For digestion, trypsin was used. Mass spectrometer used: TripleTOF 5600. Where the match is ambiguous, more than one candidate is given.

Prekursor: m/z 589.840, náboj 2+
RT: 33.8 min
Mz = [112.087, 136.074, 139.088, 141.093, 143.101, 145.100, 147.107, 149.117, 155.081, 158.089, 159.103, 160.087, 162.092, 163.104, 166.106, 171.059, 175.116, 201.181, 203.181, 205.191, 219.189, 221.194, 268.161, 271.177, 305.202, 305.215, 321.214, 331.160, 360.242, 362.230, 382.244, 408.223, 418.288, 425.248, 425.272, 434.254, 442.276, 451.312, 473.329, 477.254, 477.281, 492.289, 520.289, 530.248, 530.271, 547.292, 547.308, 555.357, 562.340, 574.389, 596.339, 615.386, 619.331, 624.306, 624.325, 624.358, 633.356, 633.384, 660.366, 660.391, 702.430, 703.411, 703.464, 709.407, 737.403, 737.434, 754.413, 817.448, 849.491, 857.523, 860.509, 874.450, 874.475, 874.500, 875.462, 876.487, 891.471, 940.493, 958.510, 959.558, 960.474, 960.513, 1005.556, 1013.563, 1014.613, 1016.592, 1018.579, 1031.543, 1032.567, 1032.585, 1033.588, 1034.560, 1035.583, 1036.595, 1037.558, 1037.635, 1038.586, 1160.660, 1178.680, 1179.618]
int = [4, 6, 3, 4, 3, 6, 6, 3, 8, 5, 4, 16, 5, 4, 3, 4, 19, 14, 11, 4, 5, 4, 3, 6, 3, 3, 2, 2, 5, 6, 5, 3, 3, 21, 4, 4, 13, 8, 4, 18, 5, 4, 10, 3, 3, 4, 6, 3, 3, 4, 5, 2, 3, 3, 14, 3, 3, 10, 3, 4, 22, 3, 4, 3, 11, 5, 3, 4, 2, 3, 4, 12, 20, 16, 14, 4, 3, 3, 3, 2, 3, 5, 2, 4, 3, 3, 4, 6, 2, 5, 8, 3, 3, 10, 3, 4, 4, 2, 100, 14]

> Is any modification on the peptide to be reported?
Yes - an iTRAQ 8-plex tag on the N-terminus.

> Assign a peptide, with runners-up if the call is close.
[iTRAQ8plex]-GDFIPGLR (confidence 0.99)

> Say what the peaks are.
{"y6": 702.430, "y4-NH3": 425.248, "y1": 175.116, "b2": 477.254, "b3": 624.325, "y4": 442.276, "b4": 737.403, "b1": 362.230, "y2-NH3": 271.177, "a3": 596.339, "y1-NH3": 158.089, "y7": 817.448, "imm. R-NH3": 112.087, "y5": 555.357, "a4": 709.407, "int(IPG)": 268.161, "b6": 891.471}

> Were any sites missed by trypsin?
None.

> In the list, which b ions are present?
b1, b2, b3, b4 and b6.